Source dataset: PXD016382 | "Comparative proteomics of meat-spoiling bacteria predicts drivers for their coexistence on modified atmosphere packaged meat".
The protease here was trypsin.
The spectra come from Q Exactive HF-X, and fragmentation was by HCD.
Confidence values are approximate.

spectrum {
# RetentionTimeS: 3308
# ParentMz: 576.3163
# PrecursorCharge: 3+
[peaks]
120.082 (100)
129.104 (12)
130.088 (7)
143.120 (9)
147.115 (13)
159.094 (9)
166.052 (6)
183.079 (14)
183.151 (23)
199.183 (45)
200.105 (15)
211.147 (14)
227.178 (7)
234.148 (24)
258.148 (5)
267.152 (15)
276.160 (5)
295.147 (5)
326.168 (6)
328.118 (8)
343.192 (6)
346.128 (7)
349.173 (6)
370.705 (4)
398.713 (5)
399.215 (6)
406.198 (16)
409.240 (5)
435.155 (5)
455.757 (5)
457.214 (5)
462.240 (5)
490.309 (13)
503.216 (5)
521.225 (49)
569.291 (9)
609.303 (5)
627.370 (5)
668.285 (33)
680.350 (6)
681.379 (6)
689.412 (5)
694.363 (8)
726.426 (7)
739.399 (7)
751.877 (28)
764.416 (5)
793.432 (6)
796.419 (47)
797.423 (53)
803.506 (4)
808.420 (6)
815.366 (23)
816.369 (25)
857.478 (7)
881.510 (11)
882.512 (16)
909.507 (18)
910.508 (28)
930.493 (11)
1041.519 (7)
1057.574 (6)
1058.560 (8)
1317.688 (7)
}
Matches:
1. AQPIMDTIMVHPFVK 90%
Elemental formula: C79H127N19O20S2
Precursor error: +18.8 ppm
Intensity explained: 23%
Backbone bonds with an ion: 6 of 14
Neutral mass: 1725.927 Da
Marked peaks: imm F = 120.082, y1-H2O = 129.104, y1-NH3 = 130.088, y1 = 147.115, b2-NH3 = 183.079, b2 = 200.105, internal-PIMD = 457.214, y4 = 490.309, y5 = 627.370, y13 2+ = 764.416, y7 = 857.478, y11 = 1317.688
Looks chimeric with: LIDTEVQHLAFWEK [z=3] - b2 = 227.178, y2 = 276.160, y3 = 462.240, y5 = 680.350, y6 = 793.432, y7 = 930.493, y8 = 1058.560